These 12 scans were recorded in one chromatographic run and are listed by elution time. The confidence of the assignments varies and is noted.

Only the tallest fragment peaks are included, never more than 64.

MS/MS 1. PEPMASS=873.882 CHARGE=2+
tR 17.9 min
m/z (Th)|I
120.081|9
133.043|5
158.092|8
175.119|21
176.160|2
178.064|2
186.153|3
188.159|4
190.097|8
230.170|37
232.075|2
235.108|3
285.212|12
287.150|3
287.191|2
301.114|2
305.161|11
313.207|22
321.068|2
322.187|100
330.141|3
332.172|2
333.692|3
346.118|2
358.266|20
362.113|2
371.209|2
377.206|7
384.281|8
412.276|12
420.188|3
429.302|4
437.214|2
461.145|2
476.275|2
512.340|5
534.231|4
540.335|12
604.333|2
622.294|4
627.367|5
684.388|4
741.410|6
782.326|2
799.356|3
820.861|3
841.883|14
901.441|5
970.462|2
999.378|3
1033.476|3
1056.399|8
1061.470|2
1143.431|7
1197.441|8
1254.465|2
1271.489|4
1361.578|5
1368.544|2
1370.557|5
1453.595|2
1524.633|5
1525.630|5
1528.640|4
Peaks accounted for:
ion	m/z
y1 +R	175.119
y2 +F	322.187
y3 +D	437.214
y5 +AN	622.294
y6 +C[+57.0215]	782.326
y8 +GC[+57.0215]	999.378
y9 +G	1056.399
y10 +S	1143.431
y11 +Q	1271.489
y12 +V	1370.557
b1 +[+229.1629]-M[+15.9949]	377.206
b2 +V	476.275
b3 +Q	604.333
y1-NH3	158.092
y2-NH3	305.161
y3-NH3	420.188
y4-NH3	534.231
y11-NH3	1254.465
b2-CH4SO	412.276
b3-CH4SO	540.335
b4-CH4SO	627.367
b5-CH4SO	684.388
b6-CH4SO	741.410
b7-CH4SO	901.441
b8-CH4SO	1061.470
b11-CH4SO	1361.578
precursor-CH4SO++	841.883
int C[+57.0215]A	232.075
int AND	301.114
int C[+57.0215]C[+57.0215]	321.068
int QSGG	330.141
int C[+57.0215]AN	346.118
int SGGC[+57.0215]	362.113
int C[+57.0215]AND	461.145
imm. F	120.081
imm. C(cam)	133.043
whole tag	230.170
Best candidate: [+229.1629]-M[+15.9949]VQSGGC[+57.0215]C[+57.0215]ANDFR, almost certain
PTMs: a TMT 6/10/11-plex tag on the N-terminus, oxidation on M1, carbamidomethylation on C7 and carbamidomethylation on C8
Monoisotopic mass: 1745.7487 Da
Bonds covered: 10 of 12

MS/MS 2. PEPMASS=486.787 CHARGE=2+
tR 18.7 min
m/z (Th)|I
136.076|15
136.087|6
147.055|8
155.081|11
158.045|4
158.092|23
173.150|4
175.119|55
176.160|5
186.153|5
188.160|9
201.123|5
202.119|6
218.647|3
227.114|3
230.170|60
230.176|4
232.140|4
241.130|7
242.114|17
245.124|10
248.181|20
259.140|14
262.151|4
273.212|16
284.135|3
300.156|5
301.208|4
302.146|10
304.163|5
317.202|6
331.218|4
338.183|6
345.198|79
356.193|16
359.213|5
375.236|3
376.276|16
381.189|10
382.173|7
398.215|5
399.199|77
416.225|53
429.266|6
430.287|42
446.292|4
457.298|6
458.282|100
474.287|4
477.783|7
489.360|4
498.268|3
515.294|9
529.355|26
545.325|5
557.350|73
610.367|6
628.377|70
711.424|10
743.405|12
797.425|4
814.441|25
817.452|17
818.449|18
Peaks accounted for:
ion	m/z
y1 +R	175.119
y2 +S	262.151
y4 +PG	416.225
y5 +V	515.294
y6 +L	628.377
b1 +[+229.1629]-D	345.198
b2 +L	458.282
b3 +V	557.350
b5 +PG	711.424
y1-NH3	158.092
y2-NH3	245.124
y3-NH3	302.146
y4-H2O	398.215
y4-NH3	399.199
y5-NH3	498.268
y6-H2O	610.367
a1	317.202
a2	430.287
a3	529.355
precursor-H2O++	477.783
int PG	155.081
int PGS	242.114
whole tag	230.170
Best candidate: [+229.1629]-DLVPGSR, highly likely
PTMs: a TMT 6/10/11-plex tag on the N-terminus
Monoisotopic mass: 971.5603 Da
Bonds covered: 5 of 6

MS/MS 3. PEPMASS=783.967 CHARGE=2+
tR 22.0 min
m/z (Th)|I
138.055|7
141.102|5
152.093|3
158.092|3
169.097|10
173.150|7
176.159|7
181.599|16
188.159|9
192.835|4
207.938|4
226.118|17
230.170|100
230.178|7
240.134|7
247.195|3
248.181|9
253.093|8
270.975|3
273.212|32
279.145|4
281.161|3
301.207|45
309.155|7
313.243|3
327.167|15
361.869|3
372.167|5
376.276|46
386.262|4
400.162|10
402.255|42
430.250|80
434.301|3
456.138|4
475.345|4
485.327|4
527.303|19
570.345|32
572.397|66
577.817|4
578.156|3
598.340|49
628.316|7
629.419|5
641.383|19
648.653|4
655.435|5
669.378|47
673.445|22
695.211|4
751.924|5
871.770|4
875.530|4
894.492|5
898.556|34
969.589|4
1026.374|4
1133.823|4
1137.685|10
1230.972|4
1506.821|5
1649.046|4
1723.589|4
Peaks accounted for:
ion	m/z
y1 +K[+229.1629]	376.276
y2 +V	475.345
y3 +P	572.397
y4 +T	673.445
y6 +PQ	898.556
y7 +A	969.589
y9 +PA	1137.685
b1 +[+229.1629]-A	301.207
b2 +E	430.250
b3 +P	527.303
b4 +A	598.340
b5 +A	669.378
b7 +PQ	894.492
y4-H2O	655.435
a1	273.212
a2	402.255
a4	570.345
a5	641.383
int PA-CO	141.102
int PA	169.097
int PQ	226.118
int PAA	240.134
int PQT-H2O	309.155
int PQT	327.167
whole tag	230.170
Best candidate: [+229.1629]-AEPAAPQTPVK[+229.1629], almost certain
PTMs: a TMT 6/10/11-plex tag on the N-terminus and a TMT 6/10/11-plex tag on K11
Monoisotopic mass: 1565.9183 Da
Bonds covered: 9 of 10

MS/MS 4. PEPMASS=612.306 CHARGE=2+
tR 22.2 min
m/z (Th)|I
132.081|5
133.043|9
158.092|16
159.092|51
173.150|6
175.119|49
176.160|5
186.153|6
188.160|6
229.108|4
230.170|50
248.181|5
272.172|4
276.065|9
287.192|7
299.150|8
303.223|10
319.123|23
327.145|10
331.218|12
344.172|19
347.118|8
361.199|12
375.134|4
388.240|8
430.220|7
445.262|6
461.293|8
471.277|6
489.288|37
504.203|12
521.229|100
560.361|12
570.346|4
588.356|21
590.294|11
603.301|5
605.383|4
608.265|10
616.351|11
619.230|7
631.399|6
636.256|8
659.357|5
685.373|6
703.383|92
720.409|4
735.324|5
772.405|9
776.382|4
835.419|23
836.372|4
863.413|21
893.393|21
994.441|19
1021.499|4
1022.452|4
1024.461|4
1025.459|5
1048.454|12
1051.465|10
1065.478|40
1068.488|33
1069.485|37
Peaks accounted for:
ion	m/z
y1 +R	175.119
y4 +C[+57.0215]C[+57.0215]L	608.265
b1 +[+229.1629]-G	287.192
b4 +LTD	616.351
b5 +C[+57.0215]	776.382
y1-NH3	158.092
y3-H2O	430.220
a4	588.356
precursor-H2O++	603.301
imm. C(cam)	133.043
whole tag	230.170
Best candidate: [+229.1629]-GLTDC[+57.0215]C[+57.0215]LR, more likely than not; or [+229.1629]-GTLDC[+57.0215]C[+57.0215]LR, less likely
The peaks leave doubt about the order of one residue pair.

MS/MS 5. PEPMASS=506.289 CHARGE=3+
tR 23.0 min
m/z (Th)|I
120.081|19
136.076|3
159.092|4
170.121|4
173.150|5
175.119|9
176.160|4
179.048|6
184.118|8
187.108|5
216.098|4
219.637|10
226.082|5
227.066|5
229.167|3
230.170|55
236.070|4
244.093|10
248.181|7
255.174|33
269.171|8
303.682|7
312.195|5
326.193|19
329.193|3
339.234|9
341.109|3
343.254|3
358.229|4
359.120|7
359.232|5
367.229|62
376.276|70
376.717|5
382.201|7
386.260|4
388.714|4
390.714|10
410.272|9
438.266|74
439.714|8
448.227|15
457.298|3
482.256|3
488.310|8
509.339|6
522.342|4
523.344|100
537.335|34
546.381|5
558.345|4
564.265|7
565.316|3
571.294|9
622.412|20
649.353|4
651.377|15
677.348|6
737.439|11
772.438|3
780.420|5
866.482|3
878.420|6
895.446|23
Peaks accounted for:
ion	m/z
y1 +K[+229.1629]	376.276
y2 +F	523.344
y3 +V	622.412
y4 +D	737.439
y5 +E	866.482
b1 +[+229.1629]-H	367.229
b1++	184.118
b2 +A	438.266
b2++	219.637
b3 +V	537.335
b3++	269.171
b4 +N	651.377
b4++	326.193
b5 +E	780.420
b5++	390.714
b6 +D	895.446
b6++	448.227
b8++ +VF	571.294
y6-NH3++	482.256
b5-NH3++	382.201
b6-NH3	878.420
b6-NH3++	439.714
a1	339.234
a2	410.272
a3	509.339
int NE-CO	216.098
int NE-H2O	226.082
int NE	244.093
int NED-H2O	341.109
int NED	359.120
imm. F	120.081
whole tag	230.170
Best candidate: [+229.1629]-HAVNEDVFK[+229.1629], almost certain
PTMs: a TMT 6/10/11-plex tag on the N-terminus and a TMT 6/10/11-plex tag on K9
Monoisotopic mass: 1515.8451 Da
Bonds covered: 8 of 8

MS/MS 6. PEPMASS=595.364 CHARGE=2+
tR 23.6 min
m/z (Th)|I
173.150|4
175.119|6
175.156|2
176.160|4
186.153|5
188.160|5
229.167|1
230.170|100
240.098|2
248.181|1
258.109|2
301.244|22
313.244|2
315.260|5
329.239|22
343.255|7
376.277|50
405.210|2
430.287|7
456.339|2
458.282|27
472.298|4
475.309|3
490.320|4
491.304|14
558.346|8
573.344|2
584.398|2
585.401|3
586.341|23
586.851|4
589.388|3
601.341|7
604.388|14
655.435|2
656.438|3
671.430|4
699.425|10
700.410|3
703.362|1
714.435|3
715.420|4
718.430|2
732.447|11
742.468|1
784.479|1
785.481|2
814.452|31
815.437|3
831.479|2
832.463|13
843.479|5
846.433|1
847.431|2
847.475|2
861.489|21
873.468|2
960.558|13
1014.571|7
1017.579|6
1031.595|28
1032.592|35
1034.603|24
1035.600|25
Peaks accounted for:
ion	m/z
y1 +K[+229.1629]	376.277
y2 +D	491.304
y3 +L	604.388
y5 +GG	718.430
y6 +E	847.475
b1 +[+229.1629]-L	343.255
b2 +E	472.298
b4 +GG	586.341
b5 +L	699.425
b6 +D	814.452
a1	315.260
a4	558.346
a5	671.430
precursor-NH3++	586.851
whole tag	230.170
Best candidate: [+229.1629]-LEGGLDK[+229.1629], about even

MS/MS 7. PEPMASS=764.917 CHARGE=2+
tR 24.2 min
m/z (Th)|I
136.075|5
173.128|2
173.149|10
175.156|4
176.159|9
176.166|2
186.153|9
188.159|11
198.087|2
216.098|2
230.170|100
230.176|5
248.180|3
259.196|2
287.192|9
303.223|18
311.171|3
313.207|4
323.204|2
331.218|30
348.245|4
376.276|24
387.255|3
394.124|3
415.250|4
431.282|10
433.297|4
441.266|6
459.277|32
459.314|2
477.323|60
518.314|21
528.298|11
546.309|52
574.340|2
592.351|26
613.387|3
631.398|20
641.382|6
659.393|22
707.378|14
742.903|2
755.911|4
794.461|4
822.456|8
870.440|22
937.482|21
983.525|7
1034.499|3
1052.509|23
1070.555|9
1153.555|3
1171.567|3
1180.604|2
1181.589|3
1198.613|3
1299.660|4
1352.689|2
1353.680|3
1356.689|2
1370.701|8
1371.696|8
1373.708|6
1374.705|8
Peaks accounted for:
ion	m/z
y1 +K[+229.1629]	376.276
y2 +T	477.323
y3 +D	592.351
y4 +D	707.378
y5 +Y	870.440
y6 +I	983.525
y7 +S	1070.555
y8 +Q	1198.613
b1 +[+229.1629]-T	331.218
b2 +Q	459.277
b3 +S	546.309
b4 +I	659.393
b5 +Y	822.456
b6 +D	937.482
b7 +D	1052.509
b8 +T	1153.555
y2-H2O	459.314
y3-H2O	574.340
y8-H2O	1180.604
y8-NH3	1181.589
b2-H2O	441.266
b3-H2O	528.298
b4-H2O	641.382
b7-H2O	1034.499
a1	303.223
a2	431.282
a3	518.314
a4	631.398
a5	794.461
precursor-H2O++	755.911
int QS-H2O	198.087
int QS	216.098
int YDD	394.124
imm. Y	136.075
whole tag	230.170
Best candidate: [+229.1629]-TQSIYDDTK[+229.1629], almost certain
PTMs: a TMT 6/10/11-plex tag on the N-terminus and a TMT 6/10/11-plex tag on K9
Monoisotopic mass: 1527.8186 Da
Bonds covered: 8 of 8

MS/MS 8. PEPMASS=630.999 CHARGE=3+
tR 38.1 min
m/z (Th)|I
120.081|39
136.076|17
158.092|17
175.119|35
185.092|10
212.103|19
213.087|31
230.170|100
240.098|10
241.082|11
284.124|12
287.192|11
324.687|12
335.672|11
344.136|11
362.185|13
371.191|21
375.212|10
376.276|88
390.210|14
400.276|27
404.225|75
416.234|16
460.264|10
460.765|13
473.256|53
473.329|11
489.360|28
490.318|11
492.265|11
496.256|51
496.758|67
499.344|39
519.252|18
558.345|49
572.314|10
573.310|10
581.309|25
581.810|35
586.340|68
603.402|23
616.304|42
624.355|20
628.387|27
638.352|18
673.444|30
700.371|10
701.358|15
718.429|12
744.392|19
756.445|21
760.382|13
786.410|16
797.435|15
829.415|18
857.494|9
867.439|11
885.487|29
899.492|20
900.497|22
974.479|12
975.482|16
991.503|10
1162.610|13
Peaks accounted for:
ion	m/z
y1 +R	175.119
y3 +SQ	390.210
b1 +[+229.1629]-G	287.192
b2 +I	400.276
b3 +V	499.344
b4 +E	628.387
b5 +Q	756.445
b6 +E	885.487
y1-NH3	158.092
y5-CH4SO	572.314
y6-CH4SO	701.358
y7-CH4SO	829.415
a6	857.494
whole tag	230.170
Best candidate: [+229.1629]-GIVEQEIQEM[+15.9949]VSQR, highly likely
PTMs: a TMT 6/10/11-plex tag on the N-terminus and oxidation on M10
Monoisotopic mass: 1889.9720 Da
Bonds covered: 8 of 13
Further peaks fit a co-eluting peptide: [+229.1629]-FDREVDIGIPDATGR [z=3] - y4 404.225, b2 492.265, y5 519.252, y6 616.304, y8 786.410, y9 899.492, b6 991.503

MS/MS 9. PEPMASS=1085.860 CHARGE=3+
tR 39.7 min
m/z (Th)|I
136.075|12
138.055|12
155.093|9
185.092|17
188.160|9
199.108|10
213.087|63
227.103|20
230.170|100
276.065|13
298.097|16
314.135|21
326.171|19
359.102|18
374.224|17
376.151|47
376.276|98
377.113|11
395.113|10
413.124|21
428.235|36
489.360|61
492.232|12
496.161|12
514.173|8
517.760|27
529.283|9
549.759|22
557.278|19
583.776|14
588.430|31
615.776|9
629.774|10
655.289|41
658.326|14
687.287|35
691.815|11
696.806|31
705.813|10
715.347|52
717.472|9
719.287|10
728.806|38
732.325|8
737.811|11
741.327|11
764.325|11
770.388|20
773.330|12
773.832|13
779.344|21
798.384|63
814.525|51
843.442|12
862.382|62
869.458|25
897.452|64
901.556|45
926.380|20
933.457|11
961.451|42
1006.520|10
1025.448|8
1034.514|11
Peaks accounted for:
ion	m/z
y1 +K[+229.1629]	376.276
y2 +L	489.360
y3 +V	588.430
y4 +E	717.472
y5 +P	814.525
y6 +S	901.556
b2 +[+229.1629]-M[+15.9949]D	492.232
b5 +ETG	779.344
b6 +M[+15.9949]	926.380
b7 +V	1025.448
b10++ +HC[+57.0215]D	719.287
b2-CH4SO	428.235
b3-CH4SO	557.278
b4-CH4SO	658.326
b5-CH4SO	715.347
b6-CH4SO	862.382
b7-CH4SO	961.451
int TPD	314.135
int PEV	326.171
int C[+57.0215]DT-H2O	359.102
int PDY	376.151
int C[+57.0215]DT	377.113
int HC[+57.0215]D	413.124
int HC[+57.0215]DT	514.173
imm. Y	136.075
whole tag	230.170
Best candidate: [+229.1629]-M[+15.9949]DETGM[+15.9949]VHC[+57.0215]DTAVGTPDYISPEVLK[+229.1629], highly likely
PTMs: a TMT 6/10/11-plex tag on the N-terminus, oxidation on M1, oxidation on M6, carbamidomethylation on C9 and a TMT 6/10/11-plex tag on K25
Monoisotopic mass: 3254.5551 Da
Bonds covered: 11 of 24

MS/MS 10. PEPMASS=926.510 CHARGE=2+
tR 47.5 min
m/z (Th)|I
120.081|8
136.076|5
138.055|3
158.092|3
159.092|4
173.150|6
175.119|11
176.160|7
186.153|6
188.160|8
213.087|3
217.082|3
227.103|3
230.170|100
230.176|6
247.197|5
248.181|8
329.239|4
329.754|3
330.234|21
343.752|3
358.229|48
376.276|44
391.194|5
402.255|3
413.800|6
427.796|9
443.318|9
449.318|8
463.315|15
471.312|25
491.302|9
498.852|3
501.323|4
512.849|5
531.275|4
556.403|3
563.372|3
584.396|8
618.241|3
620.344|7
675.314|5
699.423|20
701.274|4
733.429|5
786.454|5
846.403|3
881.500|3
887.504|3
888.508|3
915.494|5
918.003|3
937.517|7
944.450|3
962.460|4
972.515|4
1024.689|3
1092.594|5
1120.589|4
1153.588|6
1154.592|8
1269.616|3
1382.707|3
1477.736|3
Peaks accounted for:
ion	m/z
y1 +K[+229.1629]	376.276
y2 +D	491.302
y3 +E	620.344
y4 +L	733.429
y6 +GF	937.517
y8 +SE	1153.588
b1 +[+229.1629]-Q	358.229
b2 +L	471.312
b3 +L	584.396
b4 +D	699.423
b5 +S	786.454
b6 +E	915.494
b7 +G	972.515
a1	330.234
a2	443.318
a3	556.403
a6	887.504
precursor-NH3++	918.003
int SE	217.082
imm. F	120.081
whole tag	230.170
a6 isotope	888.508
y8 isotope	1154.592
Best candidate: [+229.1629]-QLLDSEGFLEDK[+229.1629], almost certain
PTMs: a TMT 6/10/11-plex tag on the N-terminus and a TMT 6/10/11-plex tag on K12
Monoisotopic mass: 1851.0031 Da
Bonds covered: 11 of 11

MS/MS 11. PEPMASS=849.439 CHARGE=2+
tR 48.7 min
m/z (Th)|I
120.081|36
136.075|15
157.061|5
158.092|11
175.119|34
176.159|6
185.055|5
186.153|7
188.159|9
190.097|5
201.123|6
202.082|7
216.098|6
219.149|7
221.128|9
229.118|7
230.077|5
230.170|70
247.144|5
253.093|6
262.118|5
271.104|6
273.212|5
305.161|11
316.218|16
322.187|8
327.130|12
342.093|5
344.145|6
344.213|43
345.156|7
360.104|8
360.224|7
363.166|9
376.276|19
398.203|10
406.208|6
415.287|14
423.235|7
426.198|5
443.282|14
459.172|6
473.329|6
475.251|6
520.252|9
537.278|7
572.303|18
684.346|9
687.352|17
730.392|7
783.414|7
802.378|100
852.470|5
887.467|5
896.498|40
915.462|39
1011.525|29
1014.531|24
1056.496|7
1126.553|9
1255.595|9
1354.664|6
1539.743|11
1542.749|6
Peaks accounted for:
ion	m/z
y1 +R	175.119
y2 +F	322.187
y3 +T	423.235
y4 +N	537.278
y5 +F	684.346
y6 +V	783.414
y7 +I	896.498
y8 +D	1011.525
y9 +D	1126.553
y10 +E	1255.595
y11 +V	1354.664
b1 +[+229.1629]-N	344.213
b2 +V	443.282
b4 +ED	687.352
b5 +D	802.378
b6 +I	915.462
b7 +V	1014.531
y1-NH3	158.092
y2-NH3	305.161
y3-NH3	406.208
y4-NH3	520.252
a1	316.218
a2	415.287
a6	887.467
int VE-CO	201.123
int NT	216.098
int VF-CO	219.149
int VE	229.118
int VF	247.144
int FN	262.118
int EDD-H2O	342.093
int VED	344.145
int FNT-H2O	345.156
int EDD	360.104
int FNT	363.166
int VEDD	459.172
imm. F	120.081
whole tag	230.170
Best candidate: [+229.1629]-NVEDDIVFNTFR, almost certain
PTMs: a TMT 6/10/11-plex tag on the N-terminus
Monoisotopic mass: 1696.8623 Da
Bonds covered: 11 of 11

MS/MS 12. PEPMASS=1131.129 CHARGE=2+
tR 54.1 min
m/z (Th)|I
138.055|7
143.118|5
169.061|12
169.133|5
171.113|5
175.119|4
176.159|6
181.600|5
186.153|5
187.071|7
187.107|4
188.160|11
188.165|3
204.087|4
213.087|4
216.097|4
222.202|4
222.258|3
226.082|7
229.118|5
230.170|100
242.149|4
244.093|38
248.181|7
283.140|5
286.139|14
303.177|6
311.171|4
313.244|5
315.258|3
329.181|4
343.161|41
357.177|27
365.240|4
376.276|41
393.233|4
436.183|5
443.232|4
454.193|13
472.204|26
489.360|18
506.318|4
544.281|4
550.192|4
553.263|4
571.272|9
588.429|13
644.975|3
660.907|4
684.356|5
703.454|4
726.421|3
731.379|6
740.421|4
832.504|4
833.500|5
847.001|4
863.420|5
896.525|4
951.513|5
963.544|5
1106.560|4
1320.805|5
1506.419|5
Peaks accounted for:
ion	m/z
y1 +K[+229.1629]	376.276
y2 +L	489.360
y3 +V	588.429
y4 +D	703.454
y5 +E	832.504
b2 +[+42.0106]-SG	187.071
b3 +G	244.093
b4 +L	357.177
b5 +D	472.204
b6 +V	571.272
b7 +L	684.356
b2-H2O	169.061
b3-H2O	226.082
b5-H2O	454.193
b6-H2O	553.263
a3	216.097
a4	329.181
int GLD	286.139
int GGLD	343.161
int K[+229.1629]EED	731.379
whole tag	230.170
Best candidate: [+42.0106]-SGGLDVLQMK[+229.1629]EEDVLK[+229.1629], almost certain
PTMs: acetylation on the N-terminus, a TMT 6/10/11-plex tag on K10 and a TMT 6/10/11-plex tag on K16
Monoisotopic mass: 2260.2390 Da
Bonds covered: 11 of 15

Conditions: Source species: Rattus norvegicus. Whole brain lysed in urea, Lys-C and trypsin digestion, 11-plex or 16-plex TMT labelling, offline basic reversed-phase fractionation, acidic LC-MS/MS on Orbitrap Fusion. The sample: material: whole brain. The proteins underwent trypsin digestion. Instrument: Orbitrap Fusion, HCD.